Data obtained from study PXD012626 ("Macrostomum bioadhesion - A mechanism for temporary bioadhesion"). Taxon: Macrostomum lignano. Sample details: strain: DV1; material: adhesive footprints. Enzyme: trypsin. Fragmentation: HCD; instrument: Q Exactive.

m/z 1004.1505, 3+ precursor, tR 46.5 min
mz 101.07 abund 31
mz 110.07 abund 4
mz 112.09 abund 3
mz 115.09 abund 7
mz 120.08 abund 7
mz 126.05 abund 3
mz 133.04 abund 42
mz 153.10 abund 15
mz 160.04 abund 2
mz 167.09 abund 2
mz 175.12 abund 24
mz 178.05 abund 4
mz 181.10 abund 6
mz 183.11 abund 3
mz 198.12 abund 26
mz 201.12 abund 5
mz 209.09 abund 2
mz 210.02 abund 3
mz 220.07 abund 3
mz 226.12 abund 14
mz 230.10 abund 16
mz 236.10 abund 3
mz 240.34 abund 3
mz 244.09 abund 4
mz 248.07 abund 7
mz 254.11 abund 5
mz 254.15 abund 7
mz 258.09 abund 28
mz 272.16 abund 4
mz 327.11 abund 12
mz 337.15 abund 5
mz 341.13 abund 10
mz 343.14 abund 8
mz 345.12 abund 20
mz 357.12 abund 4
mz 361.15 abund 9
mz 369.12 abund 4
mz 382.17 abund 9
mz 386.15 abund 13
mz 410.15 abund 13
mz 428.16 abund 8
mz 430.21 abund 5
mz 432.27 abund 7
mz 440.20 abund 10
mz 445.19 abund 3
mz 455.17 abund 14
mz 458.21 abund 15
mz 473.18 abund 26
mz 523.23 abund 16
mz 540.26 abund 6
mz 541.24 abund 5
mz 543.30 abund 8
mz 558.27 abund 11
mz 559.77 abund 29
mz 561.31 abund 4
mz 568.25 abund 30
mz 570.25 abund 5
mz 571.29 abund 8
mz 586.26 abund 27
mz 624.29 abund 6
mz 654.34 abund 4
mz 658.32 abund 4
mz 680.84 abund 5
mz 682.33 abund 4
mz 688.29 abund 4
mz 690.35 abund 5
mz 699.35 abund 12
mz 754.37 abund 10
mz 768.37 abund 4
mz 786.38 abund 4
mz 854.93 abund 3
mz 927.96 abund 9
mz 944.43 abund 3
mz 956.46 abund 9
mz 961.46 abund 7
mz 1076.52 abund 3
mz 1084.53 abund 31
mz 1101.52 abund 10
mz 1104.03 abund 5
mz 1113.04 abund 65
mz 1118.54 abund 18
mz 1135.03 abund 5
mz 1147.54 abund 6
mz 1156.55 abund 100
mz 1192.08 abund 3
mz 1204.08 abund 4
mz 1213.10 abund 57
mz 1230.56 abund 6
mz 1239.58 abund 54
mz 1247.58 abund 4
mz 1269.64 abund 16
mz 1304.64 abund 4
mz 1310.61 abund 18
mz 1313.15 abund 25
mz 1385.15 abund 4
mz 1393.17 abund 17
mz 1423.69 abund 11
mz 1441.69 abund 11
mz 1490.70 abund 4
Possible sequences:
1) [Carbamidomethyl]-APC[Carbamidomethyl]SLLSGPSEFTVFLEPTTEEETRR - 80%
Marked peaks: [(101.07, "a1"), (112.09, "imm(R-NH3)"), (120.08, "imm(F)"), (133.04, "imm(C(cam))"), (175.12, "y1"), (183.11, "int(SL-H2O)"), (198.12, "a2"), (201.12, "int(SL)"), (220.07, "int(C[Carbamidomethyl]S-CO)"), (226.12, "b2"), (230.10, "int(PC[Carbamidomethyl]-CO)"), (248.07, "int(C[Carbamidomethyl]S)"), (258.09, "int(PC[Carbamidomethyl])"), (327.11, "int(PC[Carbamidomethyl]S-H2O)"), (343.14, "int(C[Carbamidomethyl]SL-H2O)"), (345.12, "int(PC[Carbamidomethyl]S)"), (361.15, "int(C[Carbamidomethyl]SL)"), (386.15, "b3"), (432.27, "y3"), (445.19, "a4"), (455.17, "b4-H2O"), (458.21, "int(PC[Carbamidomethyl]SL)"), (473.18, "b4"), (543.30, "y4-H2O"), (558.27, "a5"), (559.77, "y9(2+)"), (561.31, "y4"), (568.25, "b5-H2O"), (571.29, "int(PC[Carbamidomethyl]SLL)"), (586.26, "b5"), (624.29, "y10(2+)"), (658.32, "int(PC[Carbamidomethyl]SLLS)"), (680.84, "y11(2+)"), (690.35, "y5"), (699.35, "b6"), (754.37, "y12(2+)"), (768.37, "b7-H2O"), (786.38, "b7"), (927.96, "y15(2+)"), (961.46, "y25(3+)"), (1084.53, "y18(2+)"), (1101.52, "y9-NH3"), (1104.03, "y19-H2O(2+)"), (1113.04, "y19(2+)"), (1118.54, "y9"), (1147.54, "y20-H2O(2+)"), (1156.55, "y20(2+)"), (1204.08, "y21-H2O(2+)"), (1213.10, "y21(2+)"), (1230.56, "y10-NH3"), (1247.58, "y10"), (1269.64, "y22(2+)"), (1304.64, "y23-NH3(2+)"), (1313.15, "y23(2+)"), (1393.17, "y24(2+)"), (1441.69, "y25(2+)"), (1490.70, "y12-NH3")]